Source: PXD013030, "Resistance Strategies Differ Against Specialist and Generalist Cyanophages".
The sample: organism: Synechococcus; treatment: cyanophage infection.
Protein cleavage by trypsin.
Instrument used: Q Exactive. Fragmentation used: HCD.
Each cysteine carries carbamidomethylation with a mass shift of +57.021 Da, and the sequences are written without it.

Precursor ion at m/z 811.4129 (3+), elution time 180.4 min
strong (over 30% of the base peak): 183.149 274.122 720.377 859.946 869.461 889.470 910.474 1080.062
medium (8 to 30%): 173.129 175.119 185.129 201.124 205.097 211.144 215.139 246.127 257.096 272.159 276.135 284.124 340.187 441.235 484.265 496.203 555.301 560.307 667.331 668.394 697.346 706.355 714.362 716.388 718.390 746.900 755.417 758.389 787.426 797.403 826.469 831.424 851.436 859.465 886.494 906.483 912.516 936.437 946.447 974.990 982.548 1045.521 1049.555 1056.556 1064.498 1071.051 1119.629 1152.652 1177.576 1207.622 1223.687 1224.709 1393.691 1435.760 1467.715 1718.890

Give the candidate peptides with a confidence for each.
LCPIETPEGPN(deam)AGLINSLATHAR 98%

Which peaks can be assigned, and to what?
173.129 internal-SL-CO; 175.119 y(1); 183.149 internal-PI-CO; 185.129 internal-LA; 201.124 internal-SL; 211.144 internal-PI; 246.127 a(2); 272.159 internal-SLA; 274.122 b(2); 284.124 internal-PEG; 340.187 internal-PIE; 441.235 internal-PIET; 484.265 b(4); 496.203 internal-PEGPN(deam); 555.301 y(5); 667.331 internal-PIETPE; 668.394 y(6); 718.390 y(14)^2+; 720.377 y(21)^3+; 746.900 y(15)^2+; 755.417 y(7); 859.946 y(17)^2+; 869.461 y(8); 910.474 y(18)^2+; 974.990 y(19)^2+; 982.548 y(9); 1071.051 y(21)-H2O^2+; 1080.062 y(21)^2+; 1152.652 y(11); 1223.687 y(12); 1435.760 y(14); 1718.890 y(17)